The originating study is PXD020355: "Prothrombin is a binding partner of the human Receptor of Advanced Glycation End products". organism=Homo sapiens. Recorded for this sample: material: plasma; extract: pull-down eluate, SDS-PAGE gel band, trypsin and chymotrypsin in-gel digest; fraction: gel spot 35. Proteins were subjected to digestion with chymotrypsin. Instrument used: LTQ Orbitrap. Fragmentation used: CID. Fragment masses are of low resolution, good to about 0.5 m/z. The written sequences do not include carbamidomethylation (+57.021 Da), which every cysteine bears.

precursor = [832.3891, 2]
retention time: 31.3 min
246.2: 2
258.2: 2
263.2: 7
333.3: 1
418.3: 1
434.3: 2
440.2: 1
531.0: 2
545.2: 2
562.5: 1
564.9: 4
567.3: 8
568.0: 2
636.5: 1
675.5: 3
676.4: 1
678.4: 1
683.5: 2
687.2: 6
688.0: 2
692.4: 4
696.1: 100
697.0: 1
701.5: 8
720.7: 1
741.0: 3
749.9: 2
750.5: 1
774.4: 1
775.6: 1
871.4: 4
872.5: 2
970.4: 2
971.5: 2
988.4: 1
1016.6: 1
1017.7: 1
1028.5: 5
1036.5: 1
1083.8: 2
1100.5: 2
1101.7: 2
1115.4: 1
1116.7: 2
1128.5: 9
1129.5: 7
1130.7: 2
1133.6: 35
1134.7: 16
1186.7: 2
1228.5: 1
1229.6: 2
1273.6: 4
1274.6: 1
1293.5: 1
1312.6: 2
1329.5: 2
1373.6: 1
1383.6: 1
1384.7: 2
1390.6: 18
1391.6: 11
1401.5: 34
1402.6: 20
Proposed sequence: CLPCPPRFTGSQPF (0.99)
PTMs: only the fixed ones
Share of listed intensity explained: 73%
Bonds covered: 6 of 13
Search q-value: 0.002
Precursor neutral mass: 1662.764 Da
Specificity: one end was not made by the enzyme
Order not fixed by the main ion series: C1-L2, P3-C4, P5-F8, G10-S11, P13-F14
Peak labels:
- 696.1: y12(2+)
- 1133.6: y10
- 1401.5: b12
- 1402.6: b12 isotope
- 1390.6: y12
- 1134.7: y10 isotope
- 1391.6: y12 isotope
- 701.5: b12(2+)
- 567.3: y10(2+)
- 1129.5: b9
- 263.2: y2
- 1028.5: b8
- 1273.6: b11
- 1274.6: b11 isotope